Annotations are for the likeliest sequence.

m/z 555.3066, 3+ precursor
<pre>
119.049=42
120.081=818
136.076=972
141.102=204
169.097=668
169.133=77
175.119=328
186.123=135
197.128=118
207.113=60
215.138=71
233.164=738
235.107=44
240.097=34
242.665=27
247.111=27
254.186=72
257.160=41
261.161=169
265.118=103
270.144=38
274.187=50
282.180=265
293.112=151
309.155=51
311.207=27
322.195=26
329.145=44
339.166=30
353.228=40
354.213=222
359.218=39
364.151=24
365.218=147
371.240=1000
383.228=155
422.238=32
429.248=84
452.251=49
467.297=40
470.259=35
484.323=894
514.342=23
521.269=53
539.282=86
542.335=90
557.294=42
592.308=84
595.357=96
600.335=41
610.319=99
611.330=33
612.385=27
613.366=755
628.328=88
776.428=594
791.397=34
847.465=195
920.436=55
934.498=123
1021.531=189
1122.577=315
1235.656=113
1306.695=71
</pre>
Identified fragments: 175.119 (y1), 274.187 (y2), 371.240 (y3), 186.123 (y3(2+)), 484.323 (y4), 242.665 (y4(2+)), 613.366 (y5), 776.428 (y6), 847.465 (y7), 934.498 (y8), 1021.531 (y9), 1122.577 (y10), 1235.656 (y11), 1306.695 (y12), 261.161 (b2), 429.248 (b4), 542.335 (b5), 257.160 (y2-NH3), 353.228 (y3-H2O), 354.213 (y3-NH3), 467.297 (y4-NH3), 233.164 (a2), 514.342 (a5), 141.102 (PA-CO internal), 169.097 (PA internal), 169.133 (PV-CO internal), 197.128 (PV internal), 207.113 (AY-CO internal), 215.138 (IT internal), 235.107 (AY internal), 265.118 (YQ(deam)-CO internal), 282.180 (LPA internal), 293.112 (YQ(deam) internal), 364.151 (AYQ(deam) internal), 383.228 (PAIT internal), 470.259 (PAITS internal), 557.294 (PAITSS internal), 120.081 (immonium F), 136.076 (immonium Y)
Best candidate: FLPAITSSAYQ(deam)LPVR 99%
Molecular formula: C78H122N18O22
Theoretical neutral mass: 1662.8981 Da
Error: -0.1 ppm
Bonds covered: 13 of 14

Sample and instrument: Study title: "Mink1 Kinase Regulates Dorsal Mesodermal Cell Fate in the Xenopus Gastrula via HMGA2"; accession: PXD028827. The sample was obtained from Xenopus tropicalis. The instrument in this experiment was LTQ Orbitrap Elite.